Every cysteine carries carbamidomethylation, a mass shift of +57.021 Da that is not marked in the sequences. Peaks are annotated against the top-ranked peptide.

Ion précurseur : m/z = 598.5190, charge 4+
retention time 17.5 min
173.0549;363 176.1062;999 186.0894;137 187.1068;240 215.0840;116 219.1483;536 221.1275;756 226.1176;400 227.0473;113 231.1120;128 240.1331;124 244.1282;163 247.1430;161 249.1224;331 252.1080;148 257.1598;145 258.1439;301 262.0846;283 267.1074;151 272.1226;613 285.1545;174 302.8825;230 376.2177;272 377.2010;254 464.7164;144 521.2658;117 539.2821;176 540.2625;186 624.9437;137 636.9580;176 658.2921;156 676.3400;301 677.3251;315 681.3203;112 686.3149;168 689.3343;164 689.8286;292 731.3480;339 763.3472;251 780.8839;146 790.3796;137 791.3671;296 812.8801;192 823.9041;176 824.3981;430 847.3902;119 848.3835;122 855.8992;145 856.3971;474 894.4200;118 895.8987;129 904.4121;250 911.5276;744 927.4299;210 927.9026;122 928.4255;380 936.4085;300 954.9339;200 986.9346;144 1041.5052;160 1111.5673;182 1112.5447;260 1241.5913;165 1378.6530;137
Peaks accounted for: y3 376.22, y4 539.28, y5 676.34, y5 3+ 226.12, y6 791.37, y7 928.43, y7 2+ 464.72, y8 1041.51, y8 2+ 521.27, y9 1112.54, y10 1241.59, y11 1378.65, y11 2+ 689.83, y12 2+ 763.35, y13 2+ 812.88, y14 2+ 856.40, y15 2+ 936.41, y16 2+ 986.93, y16 3+ 658.29, b2 173.05, b3 272.12, y2-H2O 257.16, y2-NH3 258.14, y11-NH3 2+ 681.32, y12-CH4SO 2+ 731.35, y13-CH4SO 2+ 780.88, y14-CH4SO 2+ 824.40, y14-H2O 2+ 847.39, y15-CH4SO 2+ 904.41, y15-NH3 2+ 927.90, y16-CH4SO 2+ 954.93, a3 244.13, internal SV 187.11, internal VF-CO 219.15, internal FT-CO 221.13, internal FT-H2O 231.11, internal VF 247.14, internal FT 249.12, internal TC 262.08, internal HE 267.11
Possible sequences:
  GDVFTCSVM[+15.9949]HEALHN[+0.9840]HYTQK 90%
Modified residues: oxidation on M9 and deamidation on N15 | Formula: C102H151N29O34S2 | Theoretical neutral mass: 2390.0420 Da | Error: +2.1 ppm | Share of listed intensity explained: 66% | Cleavages seen: 16 of 19 | Residues the ladder does not order: G1-D2, T18-K20

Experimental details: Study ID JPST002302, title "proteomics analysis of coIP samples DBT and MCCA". organism=Mus musculus. Sample details: treatment: anti-DBT antibody pull-down. The digestion used trypsin. Instrument: Q Exactive; fragmentation: HCD.